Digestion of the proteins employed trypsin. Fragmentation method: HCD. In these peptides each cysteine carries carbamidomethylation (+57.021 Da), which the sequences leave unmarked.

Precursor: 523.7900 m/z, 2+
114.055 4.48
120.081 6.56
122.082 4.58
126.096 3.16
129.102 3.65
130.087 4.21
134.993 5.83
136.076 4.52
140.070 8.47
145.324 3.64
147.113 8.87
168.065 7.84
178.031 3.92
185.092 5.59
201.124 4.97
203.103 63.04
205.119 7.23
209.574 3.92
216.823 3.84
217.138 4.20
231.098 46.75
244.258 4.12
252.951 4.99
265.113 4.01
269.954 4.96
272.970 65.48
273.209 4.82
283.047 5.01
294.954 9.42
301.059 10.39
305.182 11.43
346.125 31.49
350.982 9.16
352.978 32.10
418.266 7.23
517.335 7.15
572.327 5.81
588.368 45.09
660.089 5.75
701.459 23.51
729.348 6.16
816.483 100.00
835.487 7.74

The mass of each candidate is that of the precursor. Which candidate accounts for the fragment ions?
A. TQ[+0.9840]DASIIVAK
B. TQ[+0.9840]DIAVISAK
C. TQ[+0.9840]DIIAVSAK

The answer is B. Looking at matched b and y ions, we get 5 for A, 9 for B and 7 for C.

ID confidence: 0.99
Identified fragments: y8 816.48 | a2 203.10 | b2 231.10 | y6 588.37 | b3 346.13 | y7 701.46 | y3 305.18 | y1 147.11 | y4 418.27 | y5 517.34 | y2-NH3 201.12 | y1-NH3 130.09 | y1-H2O 129.10